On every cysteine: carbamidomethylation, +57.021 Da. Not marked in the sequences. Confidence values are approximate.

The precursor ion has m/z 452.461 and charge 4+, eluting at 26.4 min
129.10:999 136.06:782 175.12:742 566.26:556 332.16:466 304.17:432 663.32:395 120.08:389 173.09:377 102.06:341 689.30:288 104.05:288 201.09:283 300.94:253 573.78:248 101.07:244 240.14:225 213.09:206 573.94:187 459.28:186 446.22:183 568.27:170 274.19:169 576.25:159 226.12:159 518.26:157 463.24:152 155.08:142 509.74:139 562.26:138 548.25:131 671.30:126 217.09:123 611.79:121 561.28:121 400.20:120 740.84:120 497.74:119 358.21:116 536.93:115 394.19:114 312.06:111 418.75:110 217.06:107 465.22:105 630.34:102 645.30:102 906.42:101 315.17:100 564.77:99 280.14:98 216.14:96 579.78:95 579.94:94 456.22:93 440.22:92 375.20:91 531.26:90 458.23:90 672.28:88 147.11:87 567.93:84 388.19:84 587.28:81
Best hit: KGEMQDMQNNGNGQVR picked at isotope +1 - 0.60; or KGEMQDMQNN(+0.98)GNGQVR - 0.20
The 1 Da shift has two readings: isotope or deamidation.
Observed mass: 1805.815 Da (M+1 peak)
Fragment annotation, assuming the first: imm Q = 101.07 | imm E = 102.06 | imm M = 104.05 | y_1 = 175.12 | y_2 = 274.19 | b_3 = 315.17 | b_4 = 446.22 | y_4 = 459.28 | y_6 = 630.34 | b_6-H2O = 671.30 | b_6-NH3 = 672.28 | b_6 = 689.30

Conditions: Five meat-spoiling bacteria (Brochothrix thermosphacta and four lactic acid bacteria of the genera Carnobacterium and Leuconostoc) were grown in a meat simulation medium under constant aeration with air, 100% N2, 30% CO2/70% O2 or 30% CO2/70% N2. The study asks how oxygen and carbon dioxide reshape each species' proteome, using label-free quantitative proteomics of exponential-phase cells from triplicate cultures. Recorded for this sample: material: bacterial cells; medium: meat simulation medium; time: exponential growth phase. Digestion: trypsin. Recorded with HCD fragmentation (instrument: Q Exactive HF-X).